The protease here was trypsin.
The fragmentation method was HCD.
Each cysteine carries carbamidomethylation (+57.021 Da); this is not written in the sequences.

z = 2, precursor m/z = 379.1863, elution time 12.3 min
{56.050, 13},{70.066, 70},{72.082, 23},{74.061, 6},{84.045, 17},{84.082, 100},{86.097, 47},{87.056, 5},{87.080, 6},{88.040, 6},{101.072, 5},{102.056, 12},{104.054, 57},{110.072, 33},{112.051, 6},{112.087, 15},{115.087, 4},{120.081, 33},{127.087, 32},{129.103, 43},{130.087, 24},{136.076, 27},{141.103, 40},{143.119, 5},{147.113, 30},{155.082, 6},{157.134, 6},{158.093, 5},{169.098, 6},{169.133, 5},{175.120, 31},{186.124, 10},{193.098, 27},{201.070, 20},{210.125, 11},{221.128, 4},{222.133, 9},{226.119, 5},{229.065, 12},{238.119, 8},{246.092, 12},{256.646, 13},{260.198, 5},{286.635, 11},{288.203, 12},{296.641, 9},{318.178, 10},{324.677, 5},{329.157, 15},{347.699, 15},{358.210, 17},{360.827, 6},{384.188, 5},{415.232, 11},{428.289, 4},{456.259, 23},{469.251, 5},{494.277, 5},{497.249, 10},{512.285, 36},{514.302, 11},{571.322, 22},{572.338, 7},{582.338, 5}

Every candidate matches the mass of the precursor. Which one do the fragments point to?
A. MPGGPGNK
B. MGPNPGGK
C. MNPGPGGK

MNPGPGGK, option C. Matched b and y ions per candidate: 3 for A, 2 for B and 6 for C.

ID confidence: fairly confident, 95%
Ion assignments:
| m/z | ion |
|---|---|
| 70.066 | immonium P |
| 84.082 | immonium K-NH3 |
| 87.056 | immonium N |
| 104.054 | immonium M |
| 129.103 | y1-H2O |
| 130.087 | y1-NH3 |
| 147.113 | y1 |
| 186.124 | y2-H2O |
| 229.065 | b2-NH3 |
| 246.092 | b2 |
| 256.646 | y6^2 |
| 358.210 | y4 |
| 415.232 | y5 |
| 512.285 | y6 |